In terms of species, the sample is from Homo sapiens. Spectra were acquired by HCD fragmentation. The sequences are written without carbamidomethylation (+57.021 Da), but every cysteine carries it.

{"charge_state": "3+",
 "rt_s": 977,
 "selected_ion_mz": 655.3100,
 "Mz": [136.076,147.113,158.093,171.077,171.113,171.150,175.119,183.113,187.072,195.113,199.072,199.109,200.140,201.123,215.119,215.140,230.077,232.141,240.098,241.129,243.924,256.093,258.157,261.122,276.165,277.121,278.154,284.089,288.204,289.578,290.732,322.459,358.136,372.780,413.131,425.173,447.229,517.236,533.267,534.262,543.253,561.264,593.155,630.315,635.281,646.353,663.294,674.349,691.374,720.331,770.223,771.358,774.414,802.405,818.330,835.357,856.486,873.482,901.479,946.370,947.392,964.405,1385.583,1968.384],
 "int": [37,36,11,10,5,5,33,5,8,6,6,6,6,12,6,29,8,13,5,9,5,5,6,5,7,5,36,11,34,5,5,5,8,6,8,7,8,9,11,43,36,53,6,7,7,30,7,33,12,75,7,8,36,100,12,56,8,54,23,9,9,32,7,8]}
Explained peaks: [(175.119, "y1"), (232.141, "y2"), (447.229, "y4"), (534.262, "y5"), (720.331, "y7"), (835.357, "y8"), (964.405, "y9"), (258.157, "b2"), (561.264, "b5"), (674.349, "b6"), (802.405, "b7"), (901.479, "b8"), (158.093, "y1-17"), (517.236, "y5-17"), (818.330, "y8-17"), (241.129, "b2-17"), (543.253, "b5-18"), (533.267, "a5"), (646.353, "a6"), (774.414, "a7"), (873.482, "a8"), (187.072, "internal GE"), (215.140, "internal TI")]
Top candidate: TRDSTIQVVEN(deam)GESSQGR
Confidence: good, 90%
Modifications: deamidation on N11
Molecular formula: C77H130N26O34
Monoisotopic mass: 1962.9243 Da
Source protein: Uromodulin (UMOD, P07911)
Residues: 530-547
Precursor neutral mass: 1962.908 Da
Residues whose order the peaks leave open: T1-R2, D3-T5, G12-E13, S15-Q16